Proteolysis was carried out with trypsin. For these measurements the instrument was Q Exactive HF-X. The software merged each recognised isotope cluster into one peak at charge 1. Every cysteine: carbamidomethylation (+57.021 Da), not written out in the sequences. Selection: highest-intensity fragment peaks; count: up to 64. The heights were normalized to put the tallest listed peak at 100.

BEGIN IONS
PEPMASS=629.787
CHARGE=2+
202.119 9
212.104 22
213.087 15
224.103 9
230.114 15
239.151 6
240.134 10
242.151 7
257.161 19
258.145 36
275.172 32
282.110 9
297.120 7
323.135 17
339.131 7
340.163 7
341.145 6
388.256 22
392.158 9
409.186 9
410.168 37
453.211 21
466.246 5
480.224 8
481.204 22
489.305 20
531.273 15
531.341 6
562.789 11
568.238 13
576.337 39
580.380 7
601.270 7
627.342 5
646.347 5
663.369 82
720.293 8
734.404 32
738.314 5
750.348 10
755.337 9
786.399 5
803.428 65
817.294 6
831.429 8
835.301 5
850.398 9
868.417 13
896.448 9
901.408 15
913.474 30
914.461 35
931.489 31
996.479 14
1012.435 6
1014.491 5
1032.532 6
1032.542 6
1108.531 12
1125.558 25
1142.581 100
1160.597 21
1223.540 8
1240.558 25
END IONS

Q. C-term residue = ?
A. Lysine, symbol K.

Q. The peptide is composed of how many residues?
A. 11 amino acid residues.

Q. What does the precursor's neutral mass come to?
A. The value is 1257.559 Da, the product of (m/z − 1.00728) and 2.

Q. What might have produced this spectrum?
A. {"QTQS(ph)ASSTLQK": "secure, 99%"}

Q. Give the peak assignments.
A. a(2) at 202.12, b(2)-H2O at 212.10, b(2)-NH3 at 213.09, b(2) at 230.11, LQ internal at 242.15, y(2)-H2O at 257.16, y(2)-NH3 at 258.15, y(2) at 275.17, b(3)-H2O at 340.16, b(3)-NH3 at 341.15, y(3) at 388.26, y(9)-H3PO4(2+) at 466.25, y(4) at 489.31, y(5) at 576.34, y(6)-NH3 at 646.35, y(6) at 663.37, y(7) at 734.40, y(8)-H3PO4 at 803.43, y(8) at 901.41, y(9)-H3PO4 at 931.49, y(9)-NH3 at 1012.44, b(10)-H3PO4 at 1014.49, y(10)-H3PO4 at 1032.53

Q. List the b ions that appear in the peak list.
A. b2.

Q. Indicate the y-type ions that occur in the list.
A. y2, y3, y4, y5, y6, y7 and y8.